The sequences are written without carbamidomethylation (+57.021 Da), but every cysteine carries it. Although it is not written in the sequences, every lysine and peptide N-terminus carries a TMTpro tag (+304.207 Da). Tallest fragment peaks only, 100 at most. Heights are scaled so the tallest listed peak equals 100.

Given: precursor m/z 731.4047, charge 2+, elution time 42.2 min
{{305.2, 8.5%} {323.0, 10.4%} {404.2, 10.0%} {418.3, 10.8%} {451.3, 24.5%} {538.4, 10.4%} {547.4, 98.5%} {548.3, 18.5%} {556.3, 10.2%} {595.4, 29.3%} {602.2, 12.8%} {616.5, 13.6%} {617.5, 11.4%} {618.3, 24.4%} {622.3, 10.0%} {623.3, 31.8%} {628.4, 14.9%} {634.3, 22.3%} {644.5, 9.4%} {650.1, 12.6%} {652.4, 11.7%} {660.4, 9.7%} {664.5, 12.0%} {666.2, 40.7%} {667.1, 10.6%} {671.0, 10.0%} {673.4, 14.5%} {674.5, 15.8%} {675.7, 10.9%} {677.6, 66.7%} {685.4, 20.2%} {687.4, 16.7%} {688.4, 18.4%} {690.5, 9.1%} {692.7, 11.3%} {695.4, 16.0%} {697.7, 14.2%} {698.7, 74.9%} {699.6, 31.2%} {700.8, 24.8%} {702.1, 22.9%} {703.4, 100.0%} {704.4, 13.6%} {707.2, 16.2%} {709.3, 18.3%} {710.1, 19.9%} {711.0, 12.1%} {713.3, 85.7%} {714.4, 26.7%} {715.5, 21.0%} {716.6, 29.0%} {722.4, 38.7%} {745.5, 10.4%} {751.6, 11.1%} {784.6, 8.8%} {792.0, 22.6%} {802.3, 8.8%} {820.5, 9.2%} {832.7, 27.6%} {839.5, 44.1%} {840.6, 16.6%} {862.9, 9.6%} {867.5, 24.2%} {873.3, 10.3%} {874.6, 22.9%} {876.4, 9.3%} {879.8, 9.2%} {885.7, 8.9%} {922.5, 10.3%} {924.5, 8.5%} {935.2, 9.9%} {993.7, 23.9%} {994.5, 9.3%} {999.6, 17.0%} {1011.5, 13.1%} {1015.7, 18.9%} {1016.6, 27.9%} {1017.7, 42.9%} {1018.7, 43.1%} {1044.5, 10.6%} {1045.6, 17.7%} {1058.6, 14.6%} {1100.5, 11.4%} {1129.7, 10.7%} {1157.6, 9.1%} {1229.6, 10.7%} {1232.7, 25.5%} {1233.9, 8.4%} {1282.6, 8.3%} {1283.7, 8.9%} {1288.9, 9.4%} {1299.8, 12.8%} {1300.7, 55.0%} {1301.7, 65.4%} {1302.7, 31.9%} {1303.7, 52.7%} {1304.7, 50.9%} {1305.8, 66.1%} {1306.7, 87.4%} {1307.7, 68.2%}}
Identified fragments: y(5) at 839.5, precursor-H2O^2 at 722.4, b(3) at 623.3, y(3) or a(3) at 595.4, y(1) at 451.3, b(5) at 867.5, y(6) at 999.6, y(5) 13C at 840.6, b(7) at 1011.5, y(7) at 1100.5, y(2) at 538.4, b(6) at 924.5
Best match: GTCPFGSK [strong]
PTMs: only the fixed ones
Formula: C52[13C]14H106N12[15N]4O18S
Calculated mass: 1460.7943 Da
Intensity explained: 11%
Protein match: E3 ubiquitin-protein ligase makorin-2 (MKRN2, Q9H000)
Protein's organism: Homo sapiens
Residues whose order the peaks leave open: P4-F5

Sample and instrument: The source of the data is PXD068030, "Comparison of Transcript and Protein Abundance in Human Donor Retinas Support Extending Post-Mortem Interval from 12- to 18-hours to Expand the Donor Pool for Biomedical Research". The sample comes from Homo sapiens. Sample details: material: retina (macular punch inferior to fovea); mixed in multiplex: post-mortem interval 12 h and 18 h, 7 donors; fraction: high pH fraction 28% acetonitrile. Enzymatic digestion was performed using trypsin. Run on Orbitrap Eclipse, fragmented with CID. Fragment m/z values are accurate only to about 0.5.